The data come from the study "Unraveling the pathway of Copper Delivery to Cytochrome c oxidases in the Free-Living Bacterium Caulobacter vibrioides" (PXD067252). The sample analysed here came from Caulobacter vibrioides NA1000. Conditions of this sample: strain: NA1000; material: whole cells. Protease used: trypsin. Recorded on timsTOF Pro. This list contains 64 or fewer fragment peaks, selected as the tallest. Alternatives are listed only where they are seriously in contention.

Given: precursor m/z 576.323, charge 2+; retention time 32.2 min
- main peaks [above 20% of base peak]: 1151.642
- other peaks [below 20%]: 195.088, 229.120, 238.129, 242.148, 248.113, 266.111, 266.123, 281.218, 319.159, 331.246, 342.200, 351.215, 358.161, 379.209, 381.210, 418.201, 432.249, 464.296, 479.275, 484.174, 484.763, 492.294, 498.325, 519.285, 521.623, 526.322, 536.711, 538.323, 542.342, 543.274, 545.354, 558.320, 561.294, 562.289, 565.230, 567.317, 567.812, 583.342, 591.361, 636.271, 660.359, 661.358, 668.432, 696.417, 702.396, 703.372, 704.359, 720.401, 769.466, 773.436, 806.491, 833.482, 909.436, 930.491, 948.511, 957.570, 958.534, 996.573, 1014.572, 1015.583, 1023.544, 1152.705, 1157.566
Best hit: HGALLVELDGK
Estimated confidence: 99%
Monoisotopic mass: 1150.6346 Da
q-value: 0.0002
Measured neutral mass: 1150.631 Da
Order not shown by the fragments: G10-K11
Assignments:
* 1151.642 = parent
* 591.361 = b6
* 720.401 = b7
* 379.209 = b4
* 957.570 = y9
* 948.511 = b9
* 1015.583 = y10 M+1
* 492.294 = b5
* 773.436 = y7
* 342.200 = internal-LVE
* 1014.572 = y10
* 432.249 = y4
* 464.296 = a5
* 319.159 = y3
* 833.482 = b8
* 561.294 = y5
* 266.123 = b3
* 567.317 = parent-H2O++
* 248.113 = b3-H2O
* 930.491 = b9-H2O
* 238.129 = a3
* 702.396 = b7-H2O
* 351.215 = a4
* 660.359 = y6
* 358.161 = internal-ELD
* 567.812 = parent-NH3++
* 543.274 = y5-H2O
* 996.573 = y10-H2O
* 479.275 = y9++
* 195.088 = b2
* 242.148 = internal-GAL